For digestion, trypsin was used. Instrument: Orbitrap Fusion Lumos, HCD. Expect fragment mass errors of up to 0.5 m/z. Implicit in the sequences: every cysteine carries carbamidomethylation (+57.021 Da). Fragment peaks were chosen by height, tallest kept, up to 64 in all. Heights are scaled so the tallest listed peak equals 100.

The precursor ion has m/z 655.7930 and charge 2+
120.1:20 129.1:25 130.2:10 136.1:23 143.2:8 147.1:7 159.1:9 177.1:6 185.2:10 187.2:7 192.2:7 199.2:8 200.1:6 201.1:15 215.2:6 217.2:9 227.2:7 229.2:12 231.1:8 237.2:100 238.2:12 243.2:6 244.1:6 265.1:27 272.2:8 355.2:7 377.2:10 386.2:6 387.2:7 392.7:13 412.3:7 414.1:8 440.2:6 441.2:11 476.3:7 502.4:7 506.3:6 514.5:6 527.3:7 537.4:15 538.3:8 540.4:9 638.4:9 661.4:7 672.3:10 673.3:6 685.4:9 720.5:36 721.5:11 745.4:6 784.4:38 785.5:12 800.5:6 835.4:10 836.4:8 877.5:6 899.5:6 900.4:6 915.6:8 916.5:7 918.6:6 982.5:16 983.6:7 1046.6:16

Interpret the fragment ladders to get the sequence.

Precursor m/z 655.7930 at 2+ works out to 1309.571 Da neutral mass.

y series | from C-terminus | start H2O + H+ (19.018):
y1 147.1: +128.1 = K/Q
y3 441.2: +294.1 = perhaps F + F, or F + M(+15.99), or M + Y, or M(+15.99) + M(+15.99) (order unknown)
y4 540.4: +99.2 = V
y6 784.4: +244.0 = perhaps D + E, or F + P, or L/I + M, or M(+15.99) + P (order unknown)
y7 899.5: +115.1 = D
y8 1046.6: +147.1 = F
Going from the last y ion to the whole peptide (MH+): 264.0 = perhaps T + Y (order unknown)

Reading from the N-terminal end, the b series starts at a proton (1.007):
b2 265.1: +264.1 = perhaps T + Y (order unknown)
b3 412.3: +147.2 = F
b4 527.3: +115.0 = D

These steps get as far as {264.1}FD{244.0}V{294.1}(K/Q), leaving the gaps open.

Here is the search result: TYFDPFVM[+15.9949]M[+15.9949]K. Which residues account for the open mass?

TY accounts for the 264.1 gap (calc. 264.111).
PF accounts for the 244.0 gap (calc. 244.121).
M[+15.9949]M[+15.9949] accounts for the 294.1 gap (calc. 294.071).
Total: 1309.572 Da calculated, 1309.571 Da from the precursor.

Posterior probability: 99%
Fragment ions: y1 (147.1) | y3 (441.2) | y4 (540.4) | y6 (784.4) | y6(2+) (392.7) | y7 (899.5) | y8 (1046.6) | b2 (265.1) | b3 (412.3) | b4 (527.3) | y1-H2O (129.1) | a2 (237.2) | imm(F) (120.1) | imm(Y) (136.1) | y6 isotope (785.5)